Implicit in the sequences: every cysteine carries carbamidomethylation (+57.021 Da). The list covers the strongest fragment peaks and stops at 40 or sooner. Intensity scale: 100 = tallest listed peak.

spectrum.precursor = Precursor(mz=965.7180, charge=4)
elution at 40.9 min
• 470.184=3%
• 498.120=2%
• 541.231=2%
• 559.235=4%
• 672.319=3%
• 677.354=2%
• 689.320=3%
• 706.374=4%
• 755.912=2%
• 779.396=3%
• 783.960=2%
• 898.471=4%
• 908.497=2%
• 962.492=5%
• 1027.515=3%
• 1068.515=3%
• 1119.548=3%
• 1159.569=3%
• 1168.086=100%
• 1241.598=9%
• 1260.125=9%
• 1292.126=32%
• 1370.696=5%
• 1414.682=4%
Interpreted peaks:
677.35 → y(6)
898.47 → y(15)++
962.49 → y(16)++
1119.55 → y(19)++
1168.09 → y(20)++
1241.60 → y(21)++
1292.13 → y(22)++
559.24 → b(6)
672.32 → b(7)
1159.57 → y(20)-NH3++
1260.13 → y(22)-CH4SO++
470.18 → b(5)-H2O
541.23 → b(6)-H2O
Possible sequences:
1. SAAEEALQSFSGVTM[Oxidation]PNAEQPFRLNWASFSTGEKR | 90%
Error: +4.1 ppm
Bonds covered: 9 of 34
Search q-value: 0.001
Order not shown by the fragments: S1-A6, Q8-V13, N17-E19, P21-F29, S30-R35

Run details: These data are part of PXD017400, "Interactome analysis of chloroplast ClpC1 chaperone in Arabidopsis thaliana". Sample origin: Arabidopsis thaliana. The sample: material: rosette leaf, StrepTactin affinity eluate. Proteolysis: trypsin. The spectra were recorded on Q Exactive.